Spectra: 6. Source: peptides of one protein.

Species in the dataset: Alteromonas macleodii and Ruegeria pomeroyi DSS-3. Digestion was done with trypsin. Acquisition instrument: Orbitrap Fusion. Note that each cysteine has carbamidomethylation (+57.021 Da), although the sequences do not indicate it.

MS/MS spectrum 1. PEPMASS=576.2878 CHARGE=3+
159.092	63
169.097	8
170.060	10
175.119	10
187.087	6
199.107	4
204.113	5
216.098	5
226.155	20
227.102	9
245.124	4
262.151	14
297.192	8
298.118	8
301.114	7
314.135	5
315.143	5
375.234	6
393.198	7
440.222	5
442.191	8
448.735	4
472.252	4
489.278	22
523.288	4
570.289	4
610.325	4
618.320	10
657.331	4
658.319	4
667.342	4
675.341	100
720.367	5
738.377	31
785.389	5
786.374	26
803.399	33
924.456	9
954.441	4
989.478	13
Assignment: APKPESQWQGENISR
Confidence: 99%
Annotation: 175.12 y1 | 262.15 y2 | 375.23 y3 | 489.28 y4 | 618.32 y5 | 675.34 y6 | 803.40 y7 | 989.48 y8 | 169.10 b2 | 297.19 b3 | 523.29 b5 | 610.33 b6 | 738.38 b7 | 924.46 b8 | 245.12 y2-NH3 | 472.25 y4-NH3 | 657.33 y6-H2O | 658.32 y6-NH3 | 785.39 y7-H2O | 786.37 y7-NH3 | 393.20 y7-H2O++ | 720.37 b7-H2O | 570.29 p-H2O+++ | 199.11 int PE-CO | 216.10 int SQ | 226.16 int PK | 227.10 int PE | 301.11 int GEN | 314.14 int PES | 315.14 int QW | 442.19 int PESQ | 667.34 int PKPESQ | 159.09 immonium W

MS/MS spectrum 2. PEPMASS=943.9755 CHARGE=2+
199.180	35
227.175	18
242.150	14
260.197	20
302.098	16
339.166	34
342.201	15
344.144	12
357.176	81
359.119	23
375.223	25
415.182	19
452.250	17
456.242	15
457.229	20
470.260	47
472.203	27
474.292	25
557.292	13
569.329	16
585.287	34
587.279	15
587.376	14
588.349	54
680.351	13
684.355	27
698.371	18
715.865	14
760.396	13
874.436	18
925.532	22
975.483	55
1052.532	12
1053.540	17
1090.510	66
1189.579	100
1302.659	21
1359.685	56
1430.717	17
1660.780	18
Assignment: LLDDAGIVDTNGDGVREK
Confidence: 99%
Annotation: 588.35 y5 | 760.40 y7 | 874.44 y8 | 975.48 y9 | 1090.51 y10 | 1189.58 y11 | 1302.66 y12 | 1359.69 y13 | 680.35 y13++ | 1430.72 y14 | 715.87 y14++ | 1660.78 y16 | 227.18 b2 | 342.20 b3 | 457.23 b4 | 585.29 b6 | 698.37 b7 | 199.18 a2 | 557.29 a6 | 242.15 int AGI | 302.10 int DDA | 344.14 int LDD | 357.18 int DAGI | 359.12 int DDAG | 415.18 int LDDA

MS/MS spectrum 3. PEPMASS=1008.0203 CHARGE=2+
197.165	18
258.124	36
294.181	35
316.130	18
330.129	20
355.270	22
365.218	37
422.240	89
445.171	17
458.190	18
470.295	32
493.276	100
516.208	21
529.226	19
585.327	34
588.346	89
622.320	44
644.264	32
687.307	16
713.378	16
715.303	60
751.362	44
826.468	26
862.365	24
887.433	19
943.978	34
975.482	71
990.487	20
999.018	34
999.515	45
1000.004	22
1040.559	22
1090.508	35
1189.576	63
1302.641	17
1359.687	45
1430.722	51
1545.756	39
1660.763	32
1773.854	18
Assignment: KLLDDAGIVDTNGDGVREK
Confidence: 99%
Annotation: 588.35 y5 | 975.48 y9 | 1090.51 y10 | 1189.58 y11 | 1359.69 y13 | 1430.72 y14 | 1545.76 y15 | 1660.76 y16 | 1773.85 y17 | 887.43 y17++ | 943.98 y18++ | 355.27 b3 | 470.30 b4 | 585.33 b5 | 713.38 b7 | 826.47 b8 | 1040.56 b10 | 999.02 p-H2O++ | 999.52 p-NH3++

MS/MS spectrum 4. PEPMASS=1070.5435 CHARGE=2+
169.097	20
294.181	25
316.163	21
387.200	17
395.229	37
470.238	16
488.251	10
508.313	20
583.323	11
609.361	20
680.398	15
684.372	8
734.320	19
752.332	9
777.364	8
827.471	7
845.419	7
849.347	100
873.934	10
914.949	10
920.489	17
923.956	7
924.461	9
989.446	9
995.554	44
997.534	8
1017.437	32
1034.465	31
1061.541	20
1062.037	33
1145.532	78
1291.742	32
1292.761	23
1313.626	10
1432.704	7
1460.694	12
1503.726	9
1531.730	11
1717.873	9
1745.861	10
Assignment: ANDNYRDPAKPAFATLTFK
Confidence: 99%
Annotation: 294.18 y2 | 395.23 y3 | 508.31 y4 | 609.36 y5 | 680.40 y6 | 827.47 y7 | 995.55 y9 | 1291.74 y12 | 920.49 y16++ | 734.32 b6 | 849.35 b7 | 1017.44 b9 | 1145.53 b10 | 1313.63 b12 | 1460.69 b13 | 1531.73 b14 | 1745.86 b16 | 923.96 b17++ | 914.95 b17-H2O++ | 989.45 a9 | 1432.70 a13 | 1503.73 a14 | 1717.87 a16 | 1061.54 p-H2O++ | 1062.04 p-NH3++ | 169.10 int PA | 316.16 int PAF | 387.20 int PAFA | 488.25 int PAFAT | 924.46 b17++ 13C

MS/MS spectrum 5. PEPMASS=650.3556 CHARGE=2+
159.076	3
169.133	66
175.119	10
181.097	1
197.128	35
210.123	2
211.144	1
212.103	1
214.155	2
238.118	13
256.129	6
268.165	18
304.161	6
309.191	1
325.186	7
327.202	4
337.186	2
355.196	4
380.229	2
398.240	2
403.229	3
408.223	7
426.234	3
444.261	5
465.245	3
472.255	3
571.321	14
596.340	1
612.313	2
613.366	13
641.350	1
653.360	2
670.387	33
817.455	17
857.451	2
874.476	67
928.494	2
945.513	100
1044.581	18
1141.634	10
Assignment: GTPVAGFGPLVER
Confidence: 99%
Annotation: 175.12 y1 | 304.16 y2 | 403.23 y3 | 613.37 y5 | 670.39 y6 | 817.46 y7 | 874.48 y8 | 945.51 y9 | 1044.58 y10 | 1141.63 y11 | 571.32 y11++ | 159.08 b2 | 256.13 b3 | 355.20 b4 | 426.23 b5 | 596.34 y5-NH3 | 653.36 y6-NH3 | 857.45 y8-NH3 | 928.49 y9-NH3 | 238.12 b3-H2O | 337.19 b4-H2O | 408.22 b5-H2O | 465.25 b6-H2O | 612.31 b7-H2O | 327.20 a4 | 398.24 a5 | 641.35 p-H2O++ | 169.13 int PV-CO | 197.13 int PV | 211.14 int PL | 268.17 int PVA | 325.19 int PVAG | 472.26 int PVAGF

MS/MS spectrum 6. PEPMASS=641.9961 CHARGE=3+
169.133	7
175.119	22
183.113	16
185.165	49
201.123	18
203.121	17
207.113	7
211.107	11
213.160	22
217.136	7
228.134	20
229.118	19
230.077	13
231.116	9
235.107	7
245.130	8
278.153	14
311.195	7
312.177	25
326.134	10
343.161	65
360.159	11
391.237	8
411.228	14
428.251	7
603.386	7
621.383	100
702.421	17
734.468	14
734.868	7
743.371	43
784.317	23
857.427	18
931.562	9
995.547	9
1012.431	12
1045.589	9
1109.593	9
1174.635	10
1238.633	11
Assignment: LNDIMVENGGM(ox)IPLVHR
Confidence: 99%
Annotation: 175.12 y1 | 312.18 y2 | 621.38 y5 | 311.20 y5++ | 734.47 y6 | 995.55 y9 | 1109.59 y10 | 1238.63 y11 | 734.87 y13++ | 228.13 b2 | 343.16 b3 | 1045.59 y10-CH4SO | 1174.64 y11-CH4SO | 211.11 b2-NH3 | 326.13 b3-NH3 | 185.17 int LV-CO | 201.12 int DI-CO | 203.12 int MV-CO | 213.16 int LV | 217.14 int IM-CO | 229.12 int DI | 230.08 int ND | 231.12 int MV | 245.13 int IM | 360.16 int DIM

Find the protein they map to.
Peptide/opine/nickel uptake family ABC transporter, periplasmic substrate-binding protein (SPO2814, Q5LPN4, Ruegeria pomeroyi).

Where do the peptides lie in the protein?
ANDNYRDPAKPAFATLTFK (223-241), GTPVAGFGPLVER (281-293), KLLDDAGIVDTNGDGVREK (377-395), LLDDAGIVDTNGDGVREK (378-395), APKPESQWQGENISR (482-496), LNDIMVENGGMIPLVHR (525-541).

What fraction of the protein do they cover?
83 of 573 amino acid residues (14%).